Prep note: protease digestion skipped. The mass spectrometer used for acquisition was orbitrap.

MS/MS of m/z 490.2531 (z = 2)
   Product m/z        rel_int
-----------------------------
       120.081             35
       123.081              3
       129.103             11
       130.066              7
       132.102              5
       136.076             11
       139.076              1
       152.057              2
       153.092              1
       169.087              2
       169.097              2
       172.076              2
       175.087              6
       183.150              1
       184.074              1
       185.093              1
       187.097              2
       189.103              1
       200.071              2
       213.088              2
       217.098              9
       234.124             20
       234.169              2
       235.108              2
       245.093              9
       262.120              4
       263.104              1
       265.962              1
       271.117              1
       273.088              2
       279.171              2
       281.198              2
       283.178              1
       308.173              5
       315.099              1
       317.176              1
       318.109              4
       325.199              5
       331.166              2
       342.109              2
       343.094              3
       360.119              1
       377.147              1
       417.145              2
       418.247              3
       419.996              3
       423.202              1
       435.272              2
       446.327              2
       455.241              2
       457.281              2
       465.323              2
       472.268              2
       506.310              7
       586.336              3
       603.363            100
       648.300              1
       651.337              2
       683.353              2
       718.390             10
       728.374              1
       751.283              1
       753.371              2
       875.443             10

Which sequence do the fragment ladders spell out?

A neutral mass of 978.492 Da follows from the precursor at m/z 490.2531 with charge 2+.

The y series goes from the C-terminus, and its starting value is water plus a proton (19.018):
y1 132.102: +113.084 = L/I
y2 279.171: +147.069 = F
y3 435.272: +156.101 = R
y4 506.310: +71.038 = A
y5 603.363: +97.053 = P
y6 718.390: +115.027 = D
MH+ minus the last y ion: 261.11 = a gap, perhaps F + N

From a start of one proton (1.007), the b ions read from the N-terminal end:
b2 262.120: +261.113 = a gap, perhaps F + N
b3 377.147: +115.027 = D

These singly charged ions give only part of the sequence: {261.113}DPARFL. Any L could be I.

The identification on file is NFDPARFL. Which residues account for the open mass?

- NF: calculated 261.111, observed 261.113
Calculated mass 978.492 Da; observed 978.492 Da.

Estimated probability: 99%
Assignments:
y1: 132.102
y2: 279.171
y3: 435.272
y4: 506.310
y5: 603.363
y6: 718.390
b2: 262.120
b3: 377.147
y3-NH3: 418.247
y5-NH3: 586.336
b2-NH3: 245.093
b3-NH3: 360.119
a2: 234.124
internal PA: 169.097
internal DP-CO: 185.093
internal DP: 213.088
internal FD-CO: 235.108
internal FD: 263.104
internal PAR: 325.199
internal PARF: 472.268
immonium F: 120.081